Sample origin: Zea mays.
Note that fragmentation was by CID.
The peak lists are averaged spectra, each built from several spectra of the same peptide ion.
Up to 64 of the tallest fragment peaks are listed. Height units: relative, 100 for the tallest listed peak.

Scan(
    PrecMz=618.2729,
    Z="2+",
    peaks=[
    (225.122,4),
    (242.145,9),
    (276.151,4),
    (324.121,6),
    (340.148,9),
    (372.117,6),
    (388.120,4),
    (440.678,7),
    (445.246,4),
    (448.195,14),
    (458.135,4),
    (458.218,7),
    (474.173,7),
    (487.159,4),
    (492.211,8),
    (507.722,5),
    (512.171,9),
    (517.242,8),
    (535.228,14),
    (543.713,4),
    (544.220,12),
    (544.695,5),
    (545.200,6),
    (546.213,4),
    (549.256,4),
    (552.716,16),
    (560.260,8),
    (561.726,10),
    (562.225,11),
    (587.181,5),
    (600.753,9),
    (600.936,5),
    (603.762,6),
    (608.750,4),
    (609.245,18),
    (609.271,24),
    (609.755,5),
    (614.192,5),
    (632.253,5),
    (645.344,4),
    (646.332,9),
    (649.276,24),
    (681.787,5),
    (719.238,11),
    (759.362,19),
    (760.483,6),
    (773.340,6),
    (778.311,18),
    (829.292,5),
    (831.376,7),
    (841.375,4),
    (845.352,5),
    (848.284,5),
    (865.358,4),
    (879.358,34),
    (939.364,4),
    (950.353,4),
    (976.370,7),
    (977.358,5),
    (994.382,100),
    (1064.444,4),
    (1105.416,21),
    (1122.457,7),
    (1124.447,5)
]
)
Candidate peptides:
- IQDTENSGDEK	99%
Share of listed intensity explained: 53%; Residues the ladder does not order: E10-K11
Peak labels: 994.382: y9+, 879.358: y8+, 649.276: y6+, 1105.416: y10-NH3+, 778.311: y7+, 552.716: y10-H2O++, 535.228: y5+, 448.195: y4+, 562.225: y10++ iso1, 561.726: y10++, 242.145: b2+, 340.148: b3-NH3+, 976.370: y9-H2O+, 474.173: internal QDTE, 458.218: b4+, 632.253: y6-NH3+, 845.352: b8+, 977.358: y9-NH3+, 609.755: p-NH3++, 276.151: y2+, 225.122: b2-NH3+